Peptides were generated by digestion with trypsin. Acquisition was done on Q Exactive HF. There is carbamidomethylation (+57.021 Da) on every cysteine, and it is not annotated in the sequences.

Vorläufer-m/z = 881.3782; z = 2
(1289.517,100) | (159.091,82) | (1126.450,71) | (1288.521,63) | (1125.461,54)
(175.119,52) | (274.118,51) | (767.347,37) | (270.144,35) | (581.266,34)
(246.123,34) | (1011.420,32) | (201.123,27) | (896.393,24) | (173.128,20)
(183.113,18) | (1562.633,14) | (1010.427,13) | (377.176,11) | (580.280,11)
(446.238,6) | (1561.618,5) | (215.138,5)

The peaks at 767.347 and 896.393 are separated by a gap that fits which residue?
The difference is 129.046, which corresponds to glutamate (E), residue mass 129.043.

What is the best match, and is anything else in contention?
VTSWYDNEWGFSN[Deamidated]R (high, 98%)

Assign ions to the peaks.
159.09 [Imm-W], 173.13 [a2], 175.12 [y1], 183.11 [b2-H2O], 201.12 [b2], 246.12 [internal-SW-CO], 270.14 [b3-H2O], 274.12 [internal-SW], 377.18 [y3], 581.27 [y5], 767.35 [y6], 896.39 [y7], 1010.43 [y8], 1125.46 [y9], 1288.52 [y10], 1289.52 [y10 iso1], 1561.62 [y12]

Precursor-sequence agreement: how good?
The m/z should be 881.3788 in theory, so the error is -0.7 ppm.

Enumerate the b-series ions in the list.
b2.

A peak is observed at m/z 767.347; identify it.
The peak at m/z 767.347 is assigned to y6, which represents the last 6 residues (WGFSNR), charge 1+.

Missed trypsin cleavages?
Missed cleavages: none.